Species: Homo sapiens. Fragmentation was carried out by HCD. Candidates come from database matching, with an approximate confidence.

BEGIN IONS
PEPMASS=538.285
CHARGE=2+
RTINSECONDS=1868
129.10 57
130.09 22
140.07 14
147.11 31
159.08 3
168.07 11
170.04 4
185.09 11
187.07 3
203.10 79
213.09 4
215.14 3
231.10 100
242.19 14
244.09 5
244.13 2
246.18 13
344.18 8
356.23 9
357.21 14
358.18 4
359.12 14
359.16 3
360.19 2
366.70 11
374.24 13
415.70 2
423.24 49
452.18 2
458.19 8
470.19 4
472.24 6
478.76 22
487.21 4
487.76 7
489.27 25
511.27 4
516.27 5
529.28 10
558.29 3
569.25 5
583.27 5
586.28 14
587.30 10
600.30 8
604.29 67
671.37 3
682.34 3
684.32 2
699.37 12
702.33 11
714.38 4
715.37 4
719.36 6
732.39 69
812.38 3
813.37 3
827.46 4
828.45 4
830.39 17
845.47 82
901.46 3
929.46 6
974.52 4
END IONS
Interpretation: TELKDDQVK (prob. 99%)
Modified residues: none; Elemental formula: C45H78N12O18; Explained intensity: 88%; Backbone bonds with an ion: 8 of 8; Organism: Homo sapiens; Measured neutral mass: 1074.555 Da
Peak assignments:
  231.10 b2+
  845.47 y7+
  203.10 a2+
  732.39 y6+
  604.29 y5+
  129.10 y1-H2O+
  423.24 y7++
  147.11 y1+
  489.27 y4+
  130.09 y1-NH3+
  478.76 y8-H2O++
  830.39 b7+
  357.21 y3-NH3+
  359.12 internal-DDQ
  242.19 internal-LK
  586.28 y5-H2O+
  246.18 y2+
  374.24 y3+
  702.33 b6+
  366.70 y6++
  587.30 b5+
  529.28 prec-H2O++
  356.23 y3-H2O+
  344.18 b3+
  458.19 internal-DDQV
  487.76 y8++
  472.24 y4-NH3+
  929.46 b8+
  244.09 internal-DQ
  828.45 y7-NH3+
  974.52 y8+
  358.18 y6-NH3++
  714.38 y6-H2O+
  487.21 internal-KDDQ
  827.46 y7-H2O+
  715.37 y6-NH3+
  213.09 b2-H2O+
  813.37 b7-NH3+
  812.38 b7-H2O+
  359.16 internal-KDD
  901.46 a8+
  244.13 internal-KD
  684.32 b6-H2O+
  415.70 b7++